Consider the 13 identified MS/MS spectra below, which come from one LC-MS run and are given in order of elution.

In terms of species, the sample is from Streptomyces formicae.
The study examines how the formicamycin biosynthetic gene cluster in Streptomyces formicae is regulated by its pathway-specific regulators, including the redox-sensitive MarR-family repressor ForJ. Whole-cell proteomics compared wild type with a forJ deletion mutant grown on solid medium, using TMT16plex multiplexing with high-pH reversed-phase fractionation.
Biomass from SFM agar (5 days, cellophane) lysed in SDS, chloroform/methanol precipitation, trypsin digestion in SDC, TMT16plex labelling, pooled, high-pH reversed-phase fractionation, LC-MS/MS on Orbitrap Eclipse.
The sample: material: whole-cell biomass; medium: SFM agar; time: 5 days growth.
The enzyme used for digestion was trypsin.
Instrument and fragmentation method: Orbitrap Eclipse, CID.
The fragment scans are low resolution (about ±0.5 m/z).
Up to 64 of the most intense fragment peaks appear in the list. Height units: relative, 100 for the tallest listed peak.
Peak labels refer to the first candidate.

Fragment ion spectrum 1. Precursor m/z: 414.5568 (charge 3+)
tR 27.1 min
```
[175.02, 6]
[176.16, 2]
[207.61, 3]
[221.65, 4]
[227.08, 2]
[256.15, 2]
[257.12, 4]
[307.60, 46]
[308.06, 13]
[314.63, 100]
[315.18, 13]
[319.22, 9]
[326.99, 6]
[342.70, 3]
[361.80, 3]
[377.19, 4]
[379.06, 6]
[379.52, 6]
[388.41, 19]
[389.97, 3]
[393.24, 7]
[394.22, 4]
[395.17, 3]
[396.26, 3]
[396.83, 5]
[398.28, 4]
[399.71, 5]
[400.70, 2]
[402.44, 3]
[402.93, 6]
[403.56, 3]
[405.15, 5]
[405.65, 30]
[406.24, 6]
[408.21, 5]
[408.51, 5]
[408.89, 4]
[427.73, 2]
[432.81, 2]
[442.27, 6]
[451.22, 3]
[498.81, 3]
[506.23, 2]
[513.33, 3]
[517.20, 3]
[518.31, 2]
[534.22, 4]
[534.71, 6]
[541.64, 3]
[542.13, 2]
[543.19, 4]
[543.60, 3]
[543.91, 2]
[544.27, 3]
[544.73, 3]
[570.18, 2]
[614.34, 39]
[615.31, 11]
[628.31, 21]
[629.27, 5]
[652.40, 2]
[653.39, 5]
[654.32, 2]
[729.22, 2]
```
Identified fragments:
175.02,y1
388.41,y4
517.20,y5
614.34,y6
307.60,y6++
442.27,b1
513.33,b2
628.31,b3
314.63,b3++
427.73,b5++
615.31,y6 isotope
629.27,b3 isotope
Possible sequences:
* [TMTpro]-HADPEAAAR, probability 99%

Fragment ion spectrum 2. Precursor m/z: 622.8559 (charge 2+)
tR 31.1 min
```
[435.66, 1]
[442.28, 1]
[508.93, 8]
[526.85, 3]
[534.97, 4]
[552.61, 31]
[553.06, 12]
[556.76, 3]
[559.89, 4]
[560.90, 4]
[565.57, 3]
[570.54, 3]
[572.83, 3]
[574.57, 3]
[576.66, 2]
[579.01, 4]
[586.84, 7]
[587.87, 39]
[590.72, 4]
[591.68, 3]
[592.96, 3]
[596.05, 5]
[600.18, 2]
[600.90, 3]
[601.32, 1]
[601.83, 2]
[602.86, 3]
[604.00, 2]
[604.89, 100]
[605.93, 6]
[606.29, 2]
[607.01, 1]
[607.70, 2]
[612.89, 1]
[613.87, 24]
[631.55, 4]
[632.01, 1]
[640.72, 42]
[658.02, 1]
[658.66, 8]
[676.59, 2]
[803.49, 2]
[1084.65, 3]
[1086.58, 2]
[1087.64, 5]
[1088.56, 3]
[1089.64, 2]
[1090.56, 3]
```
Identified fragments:
574.57,y5
631.55,y6
613.87,parent-H2O++
Possible sequences:
* [TMTpro]-HTAGQALSR, probability 90%

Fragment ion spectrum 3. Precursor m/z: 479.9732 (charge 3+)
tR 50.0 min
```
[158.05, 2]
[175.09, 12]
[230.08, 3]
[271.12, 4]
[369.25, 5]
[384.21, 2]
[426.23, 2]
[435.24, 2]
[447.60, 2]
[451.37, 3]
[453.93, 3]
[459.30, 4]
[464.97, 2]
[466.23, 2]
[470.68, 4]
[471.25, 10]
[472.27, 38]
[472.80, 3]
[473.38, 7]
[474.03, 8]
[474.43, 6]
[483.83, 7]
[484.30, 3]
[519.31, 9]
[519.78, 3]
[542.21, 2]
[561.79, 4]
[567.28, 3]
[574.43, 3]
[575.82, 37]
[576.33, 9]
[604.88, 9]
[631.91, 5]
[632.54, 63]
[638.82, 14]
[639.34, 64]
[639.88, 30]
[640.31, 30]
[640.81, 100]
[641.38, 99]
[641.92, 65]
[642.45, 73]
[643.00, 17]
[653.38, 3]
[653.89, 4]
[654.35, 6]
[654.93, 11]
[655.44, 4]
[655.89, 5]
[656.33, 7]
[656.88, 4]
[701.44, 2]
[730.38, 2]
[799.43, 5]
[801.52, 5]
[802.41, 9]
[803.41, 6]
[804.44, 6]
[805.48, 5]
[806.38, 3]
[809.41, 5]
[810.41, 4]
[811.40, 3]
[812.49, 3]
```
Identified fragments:
175.09,y1
472.27,y4
701.44,y6
519.31,b4++
575.82,b5++
632.54,b6++
474.03,parent-H2O+++
Possible sequences:
* [TMTpro]-K[TMTpro]NDAILR, probability 99%

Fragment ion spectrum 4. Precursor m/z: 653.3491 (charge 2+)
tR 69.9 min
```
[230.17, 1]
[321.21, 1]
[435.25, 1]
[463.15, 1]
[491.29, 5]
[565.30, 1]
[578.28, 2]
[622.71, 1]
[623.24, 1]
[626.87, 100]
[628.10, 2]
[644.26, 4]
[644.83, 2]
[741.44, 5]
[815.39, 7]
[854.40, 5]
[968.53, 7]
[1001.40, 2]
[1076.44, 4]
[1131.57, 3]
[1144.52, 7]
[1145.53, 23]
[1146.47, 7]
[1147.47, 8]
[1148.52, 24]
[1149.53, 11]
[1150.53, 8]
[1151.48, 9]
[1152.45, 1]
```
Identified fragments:
815.39,y6
491.29,b1
578.28,b2
741.44,b3
854.40,b4
968.53,b5
1131.57,b6
644.26,parent-H2O++
Possible sequences:
* [TMTpro]-WSYINYR, probability 90%

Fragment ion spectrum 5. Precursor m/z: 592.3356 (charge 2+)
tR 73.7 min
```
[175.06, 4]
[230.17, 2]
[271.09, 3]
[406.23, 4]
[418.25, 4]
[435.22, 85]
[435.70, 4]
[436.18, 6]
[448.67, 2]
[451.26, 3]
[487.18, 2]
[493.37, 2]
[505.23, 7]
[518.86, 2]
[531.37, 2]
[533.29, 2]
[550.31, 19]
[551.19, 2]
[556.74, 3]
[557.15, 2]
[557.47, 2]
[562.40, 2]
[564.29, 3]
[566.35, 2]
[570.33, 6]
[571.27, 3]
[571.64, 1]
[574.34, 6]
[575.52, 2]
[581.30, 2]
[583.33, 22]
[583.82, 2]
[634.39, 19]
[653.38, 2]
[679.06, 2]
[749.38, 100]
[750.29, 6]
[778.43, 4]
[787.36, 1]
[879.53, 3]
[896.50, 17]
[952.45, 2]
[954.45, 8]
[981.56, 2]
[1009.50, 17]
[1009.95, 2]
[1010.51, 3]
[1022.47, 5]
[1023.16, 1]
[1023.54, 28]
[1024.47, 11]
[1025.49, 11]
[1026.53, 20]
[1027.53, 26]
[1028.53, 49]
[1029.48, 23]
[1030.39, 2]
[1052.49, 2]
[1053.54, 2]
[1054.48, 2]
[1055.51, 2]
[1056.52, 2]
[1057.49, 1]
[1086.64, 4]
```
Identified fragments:
175.06,y1
435.22,y3
550.31,y4
778.43,y6
406.23,b1
505.23,b2
634.39,b3
749.38,b4
896.50,b5
1009.50,b6
271.09,y2-NH3
418.25,y3-NH3
583.33,parent-H2O++
551.19,y4 isotope
750.29,b4 isotope
Possible sequences:
* [TMTpro]-TVEDFLR, probability 99%

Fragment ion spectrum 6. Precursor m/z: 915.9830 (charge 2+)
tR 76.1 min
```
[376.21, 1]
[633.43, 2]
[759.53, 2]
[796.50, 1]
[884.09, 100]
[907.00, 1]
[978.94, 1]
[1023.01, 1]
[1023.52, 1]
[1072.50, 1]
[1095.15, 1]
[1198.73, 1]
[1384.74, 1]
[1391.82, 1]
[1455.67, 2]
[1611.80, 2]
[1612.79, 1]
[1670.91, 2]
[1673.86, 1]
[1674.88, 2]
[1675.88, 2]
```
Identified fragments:
759.53,y7
1455.67,y13
633.43,b4
796.50,b5
1072.50,b7
Possible sequences:
* [TMTpro]-AAGEYM[Oxidation]EGLTSIIR, probability 90%

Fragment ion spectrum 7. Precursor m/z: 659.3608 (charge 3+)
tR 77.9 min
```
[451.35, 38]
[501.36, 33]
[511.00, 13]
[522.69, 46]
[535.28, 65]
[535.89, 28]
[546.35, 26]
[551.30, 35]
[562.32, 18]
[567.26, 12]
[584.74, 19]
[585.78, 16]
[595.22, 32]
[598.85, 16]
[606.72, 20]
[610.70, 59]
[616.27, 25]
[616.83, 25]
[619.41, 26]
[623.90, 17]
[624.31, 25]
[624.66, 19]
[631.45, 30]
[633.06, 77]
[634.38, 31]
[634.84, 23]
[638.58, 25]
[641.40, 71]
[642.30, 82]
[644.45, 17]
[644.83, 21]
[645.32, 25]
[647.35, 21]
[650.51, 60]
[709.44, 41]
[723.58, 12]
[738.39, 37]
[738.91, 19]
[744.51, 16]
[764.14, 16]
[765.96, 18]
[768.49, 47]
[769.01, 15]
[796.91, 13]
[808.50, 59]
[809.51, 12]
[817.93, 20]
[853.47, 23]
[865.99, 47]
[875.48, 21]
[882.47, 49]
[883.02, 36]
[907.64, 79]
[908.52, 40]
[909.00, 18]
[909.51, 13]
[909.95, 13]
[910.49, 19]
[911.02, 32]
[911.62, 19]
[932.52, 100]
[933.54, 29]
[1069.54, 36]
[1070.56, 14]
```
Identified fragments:
501.36,y4
616.27,y5
744.51,y6
875.48,y7
932.52,y8
1069.54,y9
535.28,y9++
584.74,y10++
634.38,y11++
562.32,b3
709.44,b4
808.50,b5
907.64,b6
522.69,b7++
551.30,b8++
616.83,b9++
738.39,b11++
809.51,b5 isotope
908.52,b6 isotope
933.54,y8 isotope
1070.56,y9 isotope
Possible sequences:
* [TMTpro]-ASVFVVHGMQDLNVR, probability 99%

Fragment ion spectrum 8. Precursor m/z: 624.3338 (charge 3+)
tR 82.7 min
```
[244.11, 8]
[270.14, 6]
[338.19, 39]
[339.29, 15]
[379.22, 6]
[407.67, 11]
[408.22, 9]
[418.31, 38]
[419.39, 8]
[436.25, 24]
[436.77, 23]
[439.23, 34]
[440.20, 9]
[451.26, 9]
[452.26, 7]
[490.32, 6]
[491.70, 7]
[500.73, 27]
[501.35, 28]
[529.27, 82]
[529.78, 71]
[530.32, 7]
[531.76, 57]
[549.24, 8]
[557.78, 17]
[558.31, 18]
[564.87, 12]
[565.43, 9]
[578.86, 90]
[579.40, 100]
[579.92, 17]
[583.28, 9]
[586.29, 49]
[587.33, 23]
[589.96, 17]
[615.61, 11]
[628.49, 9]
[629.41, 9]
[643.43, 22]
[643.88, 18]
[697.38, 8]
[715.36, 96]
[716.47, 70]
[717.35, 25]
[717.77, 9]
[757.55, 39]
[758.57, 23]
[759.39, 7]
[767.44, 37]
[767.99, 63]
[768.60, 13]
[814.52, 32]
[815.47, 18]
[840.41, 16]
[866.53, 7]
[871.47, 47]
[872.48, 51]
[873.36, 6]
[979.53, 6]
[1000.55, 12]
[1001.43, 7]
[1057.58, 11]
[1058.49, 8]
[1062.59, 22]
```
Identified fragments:
338.19,y2
439.23,y3
586.29,y4
715.36,y5
871.47,y7
436.25,y7++
557.78,y10++
418.31,b1
628.49,b3
757.55,b4
379.22,b4++
578.86,b9++
643.43,b10++
767.44,b12++
697.38,y5-H2O
500.73,y8++ or b7++
529.27,y9++ or b8++
814.52,b5 or y6
1000.55,b7 or y8
1057.58,b8 or y9
419.39,b1 isotope
440.20,y3 isotope
587.33,y4 isotope
758.57,b4 isotope
Possible sequences:
* [TMTpro]-LPLEGGEGVEFTYR, probability 99%

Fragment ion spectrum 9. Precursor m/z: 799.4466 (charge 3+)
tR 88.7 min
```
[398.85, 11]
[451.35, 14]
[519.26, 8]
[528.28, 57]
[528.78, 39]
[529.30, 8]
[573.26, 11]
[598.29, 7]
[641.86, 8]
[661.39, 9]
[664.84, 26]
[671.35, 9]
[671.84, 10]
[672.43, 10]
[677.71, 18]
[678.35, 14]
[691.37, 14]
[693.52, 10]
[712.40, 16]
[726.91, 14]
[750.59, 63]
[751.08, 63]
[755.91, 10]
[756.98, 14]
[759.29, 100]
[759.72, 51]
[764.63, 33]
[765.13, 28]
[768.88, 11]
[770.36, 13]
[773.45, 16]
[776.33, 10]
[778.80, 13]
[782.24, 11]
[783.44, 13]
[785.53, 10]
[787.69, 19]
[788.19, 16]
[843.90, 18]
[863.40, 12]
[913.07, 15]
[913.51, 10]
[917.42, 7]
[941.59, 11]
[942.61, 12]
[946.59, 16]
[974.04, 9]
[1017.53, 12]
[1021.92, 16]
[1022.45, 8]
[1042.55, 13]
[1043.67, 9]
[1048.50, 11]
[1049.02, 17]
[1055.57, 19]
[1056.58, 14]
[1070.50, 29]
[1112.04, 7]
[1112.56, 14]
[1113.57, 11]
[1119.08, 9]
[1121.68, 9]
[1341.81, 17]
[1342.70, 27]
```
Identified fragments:
573.26,y5
672.43,y6
941.59,y9
1042.55,y10
1341.81,y13
671.84,y13++
598.29,b3
1055.57,b8
528.28,b8++
678.35,b11++
756.98,b13++
863.40,b15++
1112.04,b20++
519.26,b8-H2O++
785.53,y7 or y15++
1043.67,y10 isotope
1056.58,b8 isotope
Possible sequences:
* [TMTpro]-VGHAGTLDPMATGVLVLGVER, probability 99%

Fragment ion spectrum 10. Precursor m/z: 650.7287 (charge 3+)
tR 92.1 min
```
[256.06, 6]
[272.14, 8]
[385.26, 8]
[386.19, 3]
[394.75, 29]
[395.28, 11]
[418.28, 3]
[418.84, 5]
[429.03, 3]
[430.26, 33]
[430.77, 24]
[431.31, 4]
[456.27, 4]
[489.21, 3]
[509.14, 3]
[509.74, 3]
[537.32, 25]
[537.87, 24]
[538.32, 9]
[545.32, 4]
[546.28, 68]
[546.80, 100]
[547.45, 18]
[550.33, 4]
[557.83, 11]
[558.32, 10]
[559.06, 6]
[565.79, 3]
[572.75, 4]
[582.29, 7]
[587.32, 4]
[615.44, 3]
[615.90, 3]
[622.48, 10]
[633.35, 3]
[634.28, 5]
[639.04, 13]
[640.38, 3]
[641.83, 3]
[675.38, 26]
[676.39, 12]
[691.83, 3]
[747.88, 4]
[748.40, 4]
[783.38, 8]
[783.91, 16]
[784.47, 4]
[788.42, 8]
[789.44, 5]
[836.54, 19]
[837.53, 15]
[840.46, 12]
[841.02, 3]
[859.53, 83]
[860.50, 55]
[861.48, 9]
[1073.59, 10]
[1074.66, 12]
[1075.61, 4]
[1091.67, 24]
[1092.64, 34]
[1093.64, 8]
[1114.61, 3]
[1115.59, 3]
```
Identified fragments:
272.14,y2
385.26,y3
456.27,y4
640.38,y6
836.54,y8
418.84,y8++
1091.67,y11
546.80,y11++
418.28,b1
675.38,b4
788.42,b5
394.75,b5++
859.53,b6
430.26,b6++
1114.61,b9
557.83,b9++
783.91,b14++
840.46,b15++
622.48,y6-H2O
1074.66,y11-NH3
537.32,y11-H2O++
386.19,y3 isotope
676.39,b4 isotope
789.44,b5 isotope
860.50,b6 isotope
1075.61,y11-NH3 isotope
Possible sequences:
* [TMTpro]-LAADLAPGTPVALALPR, probability 99%

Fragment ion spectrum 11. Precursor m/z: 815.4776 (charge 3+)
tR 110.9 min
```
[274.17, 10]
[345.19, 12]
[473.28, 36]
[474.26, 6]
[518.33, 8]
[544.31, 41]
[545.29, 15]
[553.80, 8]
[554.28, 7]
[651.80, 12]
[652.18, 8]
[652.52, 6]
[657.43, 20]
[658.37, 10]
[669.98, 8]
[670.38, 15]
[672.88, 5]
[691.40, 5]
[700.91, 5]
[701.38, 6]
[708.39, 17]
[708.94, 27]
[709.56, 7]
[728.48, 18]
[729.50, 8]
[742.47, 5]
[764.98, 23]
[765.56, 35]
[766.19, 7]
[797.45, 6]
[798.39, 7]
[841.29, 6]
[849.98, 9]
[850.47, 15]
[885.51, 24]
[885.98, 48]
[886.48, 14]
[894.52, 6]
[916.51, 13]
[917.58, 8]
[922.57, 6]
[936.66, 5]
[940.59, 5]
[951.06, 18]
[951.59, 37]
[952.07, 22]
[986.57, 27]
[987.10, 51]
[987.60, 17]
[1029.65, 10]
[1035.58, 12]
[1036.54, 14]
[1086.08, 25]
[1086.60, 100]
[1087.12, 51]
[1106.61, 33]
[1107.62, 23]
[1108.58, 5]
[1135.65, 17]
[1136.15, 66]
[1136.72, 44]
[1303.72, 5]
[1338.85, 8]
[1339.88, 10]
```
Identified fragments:
274.17,y2
345.19,y3
473.28,y4
544.31,y5
657.43,y6
728.48,y7
916.51,y9
1029.65,y10
1338.85,y13
670.38,y13++
691.40,b3
936.66,b6
1035.58,b7
518.33,b7++
1106.61,b8
553.80,b8++
651.80,b10++
708.39,b11++
764.98,b12++
894.52,b15++
951.06,b16++
986.57,b17++
1086.60,b19++
1136.15,b20++
797.45,y8-H2O
798.39,y8-NH3
849.98,b14-H2O++
885.51,b15-H2O++
474.26,y4 isotope
545.29,y5 isotope
658.37,y6 isotope
729.50,y7 isotope
917.58,y9 isotope
1107.62,b8 isotope
Possible sequences:
* [TMTpro]-WSLSTGVAPVLITSALAQAVR, probability 99%

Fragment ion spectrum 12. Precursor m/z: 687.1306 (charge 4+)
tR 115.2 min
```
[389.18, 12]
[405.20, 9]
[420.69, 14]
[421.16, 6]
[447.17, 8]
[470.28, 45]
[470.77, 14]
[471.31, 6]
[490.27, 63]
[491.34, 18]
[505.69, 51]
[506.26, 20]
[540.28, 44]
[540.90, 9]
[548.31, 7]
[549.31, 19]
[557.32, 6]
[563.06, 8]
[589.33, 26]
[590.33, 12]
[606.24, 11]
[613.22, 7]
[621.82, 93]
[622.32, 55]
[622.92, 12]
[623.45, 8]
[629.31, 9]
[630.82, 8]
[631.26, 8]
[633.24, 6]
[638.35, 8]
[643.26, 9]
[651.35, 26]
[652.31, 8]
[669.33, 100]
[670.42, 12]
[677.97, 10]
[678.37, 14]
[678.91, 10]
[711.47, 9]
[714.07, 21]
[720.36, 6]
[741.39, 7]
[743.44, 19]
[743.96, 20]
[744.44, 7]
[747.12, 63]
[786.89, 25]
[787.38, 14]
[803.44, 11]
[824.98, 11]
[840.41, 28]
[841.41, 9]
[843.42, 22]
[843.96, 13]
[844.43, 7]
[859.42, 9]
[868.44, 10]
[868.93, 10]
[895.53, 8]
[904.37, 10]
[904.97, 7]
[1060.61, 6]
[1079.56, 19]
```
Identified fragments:
389.18,y3
490.27,y4
589.33,y5
803.44,y7
1060.61,y9
743.44,y13++
824.98,y14++
868.93,y15++
904.37,y16++
447.17,b2
548.31,b3
711.47,b4
840.41,b5
470.28,b6++
786.89,b12++
843.42,b13++
1079.56,b8-H2O or b17++
491.34,y4 isotope
590.33,y5 isotope
841.41,b5 isotope
Possible sequences:
* [TMTpro]-AATYEVASYIQAIEQLTVTTLR, probability 99%

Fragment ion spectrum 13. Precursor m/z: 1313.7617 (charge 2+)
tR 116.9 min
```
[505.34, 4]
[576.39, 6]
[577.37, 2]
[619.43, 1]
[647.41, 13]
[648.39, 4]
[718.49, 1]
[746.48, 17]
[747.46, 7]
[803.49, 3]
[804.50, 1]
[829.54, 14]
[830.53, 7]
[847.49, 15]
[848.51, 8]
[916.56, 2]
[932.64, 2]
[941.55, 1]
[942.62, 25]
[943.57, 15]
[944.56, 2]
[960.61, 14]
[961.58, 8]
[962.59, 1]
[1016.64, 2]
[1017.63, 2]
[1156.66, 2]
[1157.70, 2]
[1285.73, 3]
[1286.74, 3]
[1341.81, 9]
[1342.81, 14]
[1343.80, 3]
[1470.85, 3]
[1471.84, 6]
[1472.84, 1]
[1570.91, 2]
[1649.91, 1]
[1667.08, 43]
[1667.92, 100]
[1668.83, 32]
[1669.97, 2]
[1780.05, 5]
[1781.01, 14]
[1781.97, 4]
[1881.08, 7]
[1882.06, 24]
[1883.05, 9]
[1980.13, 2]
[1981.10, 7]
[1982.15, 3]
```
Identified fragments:
1016.64,y10
1341.81,y13
1470.85,y14
1667.08,y16
1780.05,y17
1881.08,y18
505.34,b2
576.39,b3
647.41,b4
746.48,b5
847.49,b6
960.61,b7
1285.73,b10
829.54,b6-H2O
942.62,b7-H2O
1882.06,b16-H2O
577.37,b3 isotope
648.39,b4 isotope
747.46,b5 isotope
848.51,b6 isotope
943.57,b7-H2O isotope
961.58,b7 isotope
1286.74,b10 isotope
1883.05,b16-H2O isotope
Possible sequences:
* [TMTpro]-AEAAVTLPVEPVEFAAALAALLR, probability 90%